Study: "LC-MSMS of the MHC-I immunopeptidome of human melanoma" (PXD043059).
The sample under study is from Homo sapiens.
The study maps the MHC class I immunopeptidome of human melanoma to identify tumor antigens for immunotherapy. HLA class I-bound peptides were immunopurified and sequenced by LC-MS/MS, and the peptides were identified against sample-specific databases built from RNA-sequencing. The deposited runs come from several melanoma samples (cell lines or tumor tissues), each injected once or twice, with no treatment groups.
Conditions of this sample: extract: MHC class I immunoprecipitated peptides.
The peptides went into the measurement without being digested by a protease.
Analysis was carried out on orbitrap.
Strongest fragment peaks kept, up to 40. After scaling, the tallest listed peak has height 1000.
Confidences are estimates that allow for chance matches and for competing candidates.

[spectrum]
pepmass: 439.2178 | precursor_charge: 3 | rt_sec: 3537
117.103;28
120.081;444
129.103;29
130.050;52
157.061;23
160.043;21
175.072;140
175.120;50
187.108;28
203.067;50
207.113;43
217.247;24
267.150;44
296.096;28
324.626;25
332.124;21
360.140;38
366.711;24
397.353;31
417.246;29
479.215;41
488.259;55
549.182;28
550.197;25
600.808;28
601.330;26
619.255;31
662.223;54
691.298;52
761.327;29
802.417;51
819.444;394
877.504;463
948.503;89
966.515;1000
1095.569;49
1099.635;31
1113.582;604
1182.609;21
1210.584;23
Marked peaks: y1 = 175.120, y6²⁺ = 366.711, y7 = 819.444, y8 = 966.515, y9 = 1113.582, y10²⁺ = 600.808, b2 = 203.067, y4-NH3 = 488.259, y7-NH3 = 802.417, y8-H2O = 948.503, y9-H2O = 1095.569, y10-H2O = 1182.609, b3-H2O = 332.124, a2 = 175.072, imm(F) = 120.081
Peptide matches: {"DSFFSNISRSR": "confident, 99%"}
Theoretical neutral mass: 1314.6317 Da; Explained intensity: 71%; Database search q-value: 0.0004; Species: Homo sapiens; Measured neutral mass: 1314.632 Da